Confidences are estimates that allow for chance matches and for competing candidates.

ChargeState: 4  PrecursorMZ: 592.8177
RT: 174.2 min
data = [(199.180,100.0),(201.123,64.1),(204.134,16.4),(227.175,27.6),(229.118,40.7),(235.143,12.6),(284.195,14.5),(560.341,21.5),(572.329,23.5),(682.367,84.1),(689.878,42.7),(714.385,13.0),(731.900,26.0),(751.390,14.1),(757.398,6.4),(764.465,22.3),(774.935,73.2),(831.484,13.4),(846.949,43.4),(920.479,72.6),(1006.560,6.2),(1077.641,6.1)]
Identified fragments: 572.329 -> y10^2; 682.367 -> y12^2; 731.900 -> y13^2; 846.949 -> y15^2; 920.479 -> y16^2; 229.118 -> b2; 201.123 -> a2; 199.180 -> II-CO internal; 227.175 -> II internal
Best candidate: VEATKFTEVGYVGRDVESIIR - probable, 90%
Modifications: none
Chemical formula: C105H170N28O34
Calculated mass: 2367.2434 Da
Explained intensity: 65%
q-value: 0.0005
Protein: ATP-dependent protease ATPase subunit HslU (hslU, Q88D27)
Position in protein: 80-100

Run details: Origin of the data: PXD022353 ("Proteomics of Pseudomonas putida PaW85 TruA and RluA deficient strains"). Source species: Pseudomonas putida KT2440. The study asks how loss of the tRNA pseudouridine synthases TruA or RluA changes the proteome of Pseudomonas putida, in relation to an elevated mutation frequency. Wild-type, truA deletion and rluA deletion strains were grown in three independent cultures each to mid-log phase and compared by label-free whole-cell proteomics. Experimental condition: strain: PaW85 (KT2440 isogenic); material: whole cells; genotype: wild type; medium: M9 glucose + casamino acids; time: mid-log phase. Proteolysis: trypsin. Acquisition instrument: LTQ Orbitrap XL.